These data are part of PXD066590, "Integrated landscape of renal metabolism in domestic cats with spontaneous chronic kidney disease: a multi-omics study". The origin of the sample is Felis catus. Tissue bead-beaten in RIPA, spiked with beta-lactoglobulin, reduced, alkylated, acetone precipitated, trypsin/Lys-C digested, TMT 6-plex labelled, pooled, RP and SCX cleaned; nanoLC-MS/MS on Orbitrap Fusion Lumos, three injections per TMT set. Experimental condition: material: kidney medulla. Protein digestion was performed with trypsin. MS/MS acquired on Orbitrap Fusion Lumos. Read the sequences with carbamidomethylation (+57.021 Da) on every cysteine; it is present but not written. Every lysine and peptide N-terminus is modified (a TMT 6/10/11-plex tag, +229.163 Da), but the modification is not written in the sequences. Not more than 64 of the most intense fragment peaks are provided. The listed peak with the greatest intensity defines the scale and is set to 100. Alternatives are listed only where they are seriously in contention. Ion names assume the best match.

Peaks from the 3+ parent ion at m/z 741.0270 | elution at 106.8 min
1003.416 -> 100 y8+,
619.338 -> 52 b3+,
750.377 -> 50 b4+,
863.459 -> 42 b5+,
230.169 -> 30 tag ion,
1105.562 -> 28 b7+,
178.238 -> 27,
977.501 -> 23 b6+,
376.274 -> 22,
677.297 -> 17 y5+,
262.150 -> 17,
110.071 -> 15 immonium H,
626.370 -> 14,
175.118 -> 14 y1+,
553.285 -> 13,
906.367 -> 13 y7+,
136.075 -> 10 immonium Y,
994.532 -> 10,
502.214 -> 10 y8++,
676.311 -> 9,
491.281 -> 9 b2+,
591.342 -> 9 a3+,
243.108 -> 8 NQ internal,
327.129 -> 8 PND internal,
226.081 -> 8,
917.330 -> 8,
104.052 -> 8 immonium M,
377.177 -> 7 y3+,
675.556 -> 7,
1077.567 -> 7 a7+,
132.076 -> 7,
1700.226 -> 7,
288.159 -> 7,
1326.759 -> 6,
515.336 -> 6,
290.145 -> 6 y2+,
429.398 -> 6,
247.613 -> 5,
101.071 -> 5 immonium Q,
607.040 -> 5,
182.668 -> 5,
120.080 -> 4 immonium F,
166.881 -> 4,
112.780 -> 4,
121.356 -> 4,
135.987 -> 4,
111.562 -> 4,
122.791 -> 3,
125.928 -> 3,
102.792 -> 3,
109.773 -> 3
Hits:
1. FNQMLNQIPNDYHSN(deam)R: near certain
Modifications: deamidation on N15; Chemical formula: C93[13C]4H146N27[15N]O30S; Monoisotopic mass: 2220.0585 Da; Matched intensity: 68%; Protein's organism: Felis catus; Residues whose order the peaks leave open: F1-N2, N10-D11, Y12-H13